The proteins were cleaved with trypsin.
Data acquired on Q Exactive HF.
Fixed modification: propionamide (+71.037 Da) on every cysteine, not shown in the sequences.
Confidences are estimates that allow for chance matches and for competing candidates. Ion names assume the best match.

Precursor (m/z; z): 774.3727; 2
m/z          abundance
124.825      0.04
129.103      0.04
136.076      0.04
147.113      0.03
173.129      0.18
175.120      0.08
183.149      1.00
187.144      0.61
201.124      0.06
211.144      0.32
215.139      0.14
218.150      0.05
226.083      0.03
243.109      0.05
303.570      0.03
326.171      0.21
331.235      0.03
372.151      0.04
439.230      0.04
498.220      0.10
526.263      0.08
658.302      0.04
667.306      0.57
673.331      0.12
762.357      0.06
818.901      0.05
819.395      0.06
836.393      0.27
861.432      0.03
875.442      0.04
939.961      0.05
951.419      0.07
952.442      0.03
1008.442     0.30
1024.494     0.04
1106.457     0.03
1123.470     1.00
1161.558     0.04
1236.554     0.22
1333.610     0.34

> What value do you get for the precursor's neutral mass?
Subtract 1.00728 from the m/z and multiply the result by 2: 1546.731 Da.

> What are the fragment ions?
175.120	y1+ +R
439.230	y3+ +YT
526.263	y4+ +S
673.331	y5+ +F
836.393	y6+ +Y
951.419	y7+ +D
1008.442	y8+ +G
1123.470	y9+ +D
1236.554	y10+ +I
1333.610	y11+ +P
667.306	y11++
215.139	b2+ +TI
658.302	y11-H2O++
187.144	a2+
183.149	int. IP-CO
211.144	int. IP
326.171	int. PID
498.220	int. PIDGD
136.076	Imm-Y

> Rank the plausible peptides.
TIPIDGDYFSYTR
ID confidence: very high, 99%

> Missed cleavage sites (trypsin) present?
Zero missed sites.

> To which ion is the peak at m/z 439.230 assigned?
The peak at m/z 439.230 is the ion y3+, which here means the last 3 residues (YTR), charge 1+.